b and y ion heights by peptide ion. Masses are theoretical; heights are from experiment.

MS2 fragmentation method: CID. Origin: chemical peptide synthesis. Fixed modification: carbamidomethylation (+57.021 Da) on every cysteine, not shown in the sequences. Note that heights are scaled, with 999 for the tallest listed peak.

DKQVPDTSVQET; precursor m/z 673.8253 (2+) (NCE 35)
(342.172;20) (b6²⁺)|(372.188;10) (b3)|(377.167;30) (y3)|(436.211;20) (b8²⁺)|(471.256;679) (b4)|
(476.235;10) (y4)|(549.775;20) (b10²⁺)|(563.267;50) (y5)|(568.309;30) (b5)|(614.296;280) (b11²⁺)|
(616.312;10) (y11²⁺)|(664.315;220) (y6)|(683.336;20) (b6)|(779.342;30) (y7)|(784.384;90) (b7)|
(871.416;20) (b8)|(876.395;999) (y8)|(970.484;90) (b9)|(975.463;30) (y9)|(1098.543;90) (b10)|
(1103.521;30) (y10)

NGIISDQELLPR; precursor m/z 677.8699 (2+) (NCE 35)
(272.172;636) (y2)|(285.156;454) (b3)|(385.256;545) (y3)|(398.240;182) (b4)|(870.468;91) (y7)|
(957.500;726) (y8)|(970.484;363) (b9)|(1070.584;999) (y9)|(1083.568;636) (b10)

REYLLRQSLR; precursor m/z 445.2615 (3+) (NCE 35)
(175.119;630) (y1)|(252.150;43) (y4²⁺)|(286.151;282) (b2)|(288.203;369) (y2)|(330.201;282) (y5²⁺)|
(375.235;304) (y3)|(386.743;152) (y6²⁺)|(416.245;478) (b6²⁺)|(449.214;87) (b3)|(480.275;87) (b7²⁺)|
(503.294;717) (y4)|(523.791;717) (b8²⁺)|(524.817;869) (y8²⁺)|(562.298;803) (b4)|(580.333;803) (b9²⁺)|
(589.338;999) (y9²⁺)|(659.395;65) (y5)|(675.382;282) (b5)

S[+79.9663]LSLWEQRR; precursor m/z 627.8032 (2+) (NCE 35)
(281.090;10) (b2)|(331.220;20) (y2)|(368.122;20) (b3)|(387.704;110) (y5²⁺)|(444.246;200) (y6²⁺)|
(459.279;210) (y3)|(481.206;30) (b4)|(487.762;969) (y7²⁺)|(540.747;50) (b8²⁺)|(544.304;999) (y8²⁺)|
(588.321;400) (y4)|(774.401;30) (y5)|(796.328;10) (b6)|(1080.487;30) (b8)

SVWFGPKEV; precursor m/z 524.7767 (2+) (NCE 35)
(187.108;180) (b2)|(247.129;60) (y2)|(265.153;50) (y5²⁺)|(338.687;10) (y6²⁺)|(373.187;450) (b3)|
(375.224;60) (y3)|(401.716;20) (b7²⁺)|(431.727;949) (y7²⁺)|(466.237;999) (b8²⁺)|(472.277;310) (y4)|
(481.261;100) (y8²⁺)|(520.255;30) (b4)|(529.298;120) (y5)|(577.277;110) (b5)|(676.366;609) (y6)|
(802.425;180) (b7)|(862.446;879) (y7)|(931.467;450) (b8)